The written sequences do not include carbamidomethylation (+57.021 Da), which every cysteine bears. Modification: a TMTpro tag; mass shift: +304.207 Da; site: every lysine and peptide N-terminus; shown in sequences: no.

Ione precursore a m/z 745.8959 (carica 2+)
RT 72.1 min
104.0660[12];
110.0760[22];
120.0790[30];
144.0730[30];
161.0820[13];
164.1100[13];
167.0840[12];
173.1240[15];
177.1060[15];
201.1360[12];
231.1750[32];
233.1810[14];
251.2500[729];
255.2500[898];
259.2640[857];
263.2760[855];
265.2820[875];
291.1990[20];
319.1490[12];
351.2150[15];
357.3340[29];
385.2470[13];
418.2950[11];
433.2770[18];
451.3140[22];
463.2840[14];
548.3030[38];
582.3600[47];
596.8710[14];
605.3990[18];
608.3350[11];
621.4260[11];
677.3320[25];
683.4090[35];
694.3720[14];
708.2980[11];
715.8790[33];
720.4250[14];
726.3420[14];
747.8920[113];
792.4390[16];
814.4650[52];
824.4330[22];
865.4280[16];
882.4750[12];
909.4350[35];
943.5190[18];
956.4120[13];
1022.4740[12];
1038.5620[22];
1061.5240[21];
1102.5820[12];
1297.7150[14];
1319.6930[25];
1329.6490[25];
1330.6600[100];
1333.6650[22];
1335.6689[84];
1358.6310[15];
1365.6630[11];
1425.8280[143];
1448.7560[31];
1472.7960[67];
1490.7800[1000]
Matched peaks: 451.3140 [y1]; 582.3600 [y2]; 683.4090 [y3]; 433.2770 [b1]; 548.3030 [b2]; 677.3320 [b3]; 909.4350 [b5]; 1022.4740 [b6-H2O]; 1490.7800 [p]
Ranked matches:
* QDEMTMK | 90%
Elemental formula: C50[13C]14H109N11[15N]4O20S2; Monoisotopic mass: 1489.7766 Da; Mass error: +0.4 ppm; Order not shown by the fragments: none

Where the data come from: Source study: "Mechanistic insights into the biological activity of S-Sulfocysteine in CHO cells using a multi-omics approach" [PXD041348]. Biological source: Cricetulus griseus. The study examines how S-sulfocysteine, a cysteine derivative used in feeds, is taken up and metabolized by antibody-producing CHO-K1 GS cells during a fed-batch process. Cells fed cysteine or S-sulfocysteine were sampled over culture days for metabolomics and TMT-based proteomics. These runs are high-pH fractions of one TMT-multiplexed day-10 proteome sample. Recorded for this sample: run type: fraction series; strain: CHO-K1 GS; material: cells; extract: tryptic peptides, high pH reversed-phase fraction; fraction: fraction 2. The peptides result from digestion with trypsin. Source instrument: timsTOF Pro.